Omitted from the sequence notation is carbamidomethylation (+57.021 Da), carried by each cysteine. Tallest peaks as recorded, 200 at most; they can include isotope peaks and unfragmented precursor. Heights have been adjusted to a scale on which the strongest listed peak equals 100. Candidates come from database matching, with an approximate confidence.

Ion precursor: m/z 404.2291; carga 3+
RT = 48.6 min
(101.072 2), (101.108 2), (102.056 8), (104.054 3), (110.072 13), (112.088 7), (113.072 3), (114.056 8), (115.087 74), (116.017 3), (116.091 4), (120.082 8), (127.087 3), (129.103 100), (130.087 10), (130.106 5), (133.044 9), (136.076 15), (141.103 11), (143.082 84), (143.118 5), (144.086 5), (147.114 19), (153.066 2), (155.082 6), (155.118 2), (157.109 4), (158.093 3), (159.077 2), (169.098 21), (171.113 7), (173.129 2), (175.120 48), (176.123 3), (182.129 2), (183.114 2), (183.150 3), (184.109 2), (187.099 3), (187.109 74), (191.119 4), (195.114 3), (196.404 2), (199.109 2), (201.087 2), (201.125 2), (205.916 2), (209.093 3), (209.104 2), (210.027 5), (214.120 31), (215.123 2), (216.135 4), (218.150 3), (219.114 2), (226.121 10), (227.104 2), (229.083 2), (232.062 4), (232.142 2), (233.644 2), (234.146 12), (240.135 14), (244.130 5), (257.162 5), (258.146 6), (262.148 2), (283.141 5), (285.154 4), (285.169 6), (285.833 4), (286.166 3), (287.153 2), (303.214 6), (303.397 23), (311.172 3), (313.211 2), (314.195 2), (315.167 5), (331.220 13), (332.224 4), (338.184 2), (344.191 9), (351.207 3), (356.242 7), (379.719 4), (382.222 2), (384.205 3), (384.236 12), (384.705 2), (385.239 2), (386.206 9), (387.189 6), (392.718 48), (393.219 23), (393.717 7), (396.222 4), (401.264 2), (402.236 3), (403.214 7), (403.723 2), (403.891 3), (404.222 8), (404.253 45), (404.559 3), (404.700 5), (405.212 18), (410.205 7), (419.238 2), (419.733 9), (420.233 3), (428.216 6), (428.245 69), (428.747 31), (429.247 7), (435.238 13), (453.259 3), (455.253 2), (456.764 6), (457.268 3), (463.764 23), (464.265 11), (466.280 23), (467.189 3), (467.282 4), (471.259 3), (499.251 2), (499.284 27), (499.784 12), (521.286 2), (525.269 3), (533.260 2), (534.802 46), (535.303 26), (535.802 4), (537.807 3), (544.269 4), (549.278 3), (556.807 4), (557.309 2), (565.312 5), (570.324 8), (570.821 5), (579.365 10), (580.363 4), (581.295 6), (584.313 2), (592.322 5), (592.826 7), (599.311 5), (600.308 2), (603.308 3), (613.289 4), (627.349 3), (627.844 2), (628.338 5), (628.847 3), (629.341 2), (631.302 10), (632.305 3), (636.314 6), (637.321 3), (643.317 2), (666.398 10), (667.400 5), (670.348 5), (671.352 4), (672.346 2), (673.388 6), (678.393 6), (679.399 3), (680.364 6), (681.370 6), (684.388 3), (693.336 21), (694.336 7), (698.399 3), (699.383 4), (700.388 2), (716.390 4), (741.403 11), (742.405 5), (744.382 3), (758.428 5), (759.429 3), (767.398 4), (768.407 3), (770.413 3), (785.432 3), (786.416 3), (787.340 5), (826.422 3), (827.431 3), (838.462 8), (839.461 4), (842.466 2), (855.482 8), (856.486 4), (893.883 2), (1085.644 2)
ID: AAAAAPGGAIERR [0.99]
Molecular formula: C50H87N19O16
Theoretical neutral mass: 1209.6578 Da
Mass error: +6.3 ppm
Bond coverage: 9 of 12
Source protein: ATP synthase subunit b, mitochondrial (ATPsynB, Q94516)
Location: 23-35
Organism: Drosophila melanogaster
Neutral mass: 1209.665 Da
Termini: one end was not made by the enzyme
Order not shown by the fragments: G8-E11
Ion assignments: y1 at 175.12 | y2 at 331.22 | y6^2 at 351.21 | y7 at 758.43 | y7^2 at 379.72 | y8 at 855.48 | y8^2 at 428.25 | y9^2 at 463.76 | y10^2 at 499.28 | y11^2 at 534.80 | y12^2 at 570.32 | b2 at 143.08 | b3 at 214.12 | b4 at 285.15 | y1-18 at 157.11 | y1-17 at 158.09 | y2-18 at 313.21 | y2-17 at 314.20 | y6-17 at 684.39 | y7-17 at 741.40 | y8-17 at 838.46 | y8-18^2 at 419.24 | y8-17^2 at 419.73 | y9-17^2 at 455.25 | b5-18 at 338.18 | b6-18 at 435.24 | b8-18 at 549.28 | a2 at 115.09 | a4 at 257.16 | int APG at 226.12 | int AAP at 240.14 | int APGG at 283.14 | int AAAP at 311.17 | int PGGAIE at 525.27 | imm(E) at 102.06 | imm(R-17) at 112.09 | a2 iso1 at 116.09 | b2 iso1 at 144.09 | y1 iso1 at 176.12 | b3 iso1 at 215.12 | y2 iso1 at 332.22 | y8-17^2 iso1 at 420.23 | y8^2 iso1 at 428.75 | y8^2 iso2 at 429.25 | y9^2 iso1 at 464.27 | y10^2 iso1 at 499.78 | y11^2 iso1 at 535.30 | y11^2 iso2 at 535.80 | y12^2 iso1 at 570.82 | y7-17 iso1 at 742.41 | y7 iso1 at 759.43 | y8-17 iso1 at 839.46 | y8 iso1 at 856.49

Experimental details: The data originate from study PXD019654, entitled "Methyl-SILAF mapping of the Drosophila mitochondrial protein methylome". In terms of species, the sample is from Drosophila melanogaster. The peptides come from proteins digested with trypsin. The fragments were produced by HCD.